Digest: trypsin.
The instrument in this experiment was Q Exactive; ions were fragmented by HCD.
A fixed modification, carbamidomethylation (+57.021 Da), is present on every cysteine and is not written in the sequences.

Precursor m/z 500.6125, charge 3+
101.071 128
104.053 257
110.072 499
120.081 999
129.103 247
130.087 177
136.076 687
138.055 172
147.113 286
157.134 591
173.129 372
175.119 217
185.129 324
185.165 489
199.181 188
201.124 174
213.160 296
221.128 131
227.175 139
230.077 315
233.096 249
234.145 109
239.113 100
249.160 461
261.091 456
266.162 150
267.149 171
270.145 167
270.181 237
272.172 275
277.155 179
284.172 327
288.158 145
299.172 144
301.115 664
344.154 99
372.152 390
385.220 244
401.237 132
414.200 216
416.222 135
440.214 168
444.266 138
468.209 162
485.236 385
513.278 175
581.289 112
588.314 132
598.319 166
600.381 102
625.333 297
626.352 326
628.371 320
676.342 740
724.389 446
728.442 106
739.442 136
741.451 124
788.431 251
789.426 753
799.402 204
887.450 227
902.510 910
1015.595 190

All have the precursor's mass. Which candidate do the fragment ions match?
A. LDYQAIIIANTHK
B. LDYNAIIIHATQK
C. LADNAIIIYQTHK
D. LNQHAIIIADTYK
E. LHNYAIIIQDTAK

Option C.

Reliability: high, 99%
What each peak is:
- 147.113: y(1)+ +K
- 284.172: y(2)+ +H
- 385.220: y(3)+ +T
- 513.278: y(4)+ +Q
- 676.342: y(5)+ +Y
- 789.426: y(6)+ +I
- 902.510: y(7)+ +I
- 1015.595: y(8)+ +I
- 185.129: b(2)+ +LA
- 414.200: b(4)+ +DN
- 485.236: b(5)+ +A
- 598.319: b(6)+ +I
- 129.103: y(1)-H2O+
- 130.087: y(1)-NH3+
- 266.162: y(2)-H2O+
- 267.149: y(2)-NH3+
- 468.209: b(5)-NH3+
- 581.289: b(6)-NH3+
- 157.134: a(2)+
- 299.172: internal NAI
- 301.115: internal ADN
- 372.152: internal ADNA
- 101.071: Imm-Q
- 110.072: Imm-H
- 136.076: Imm-Y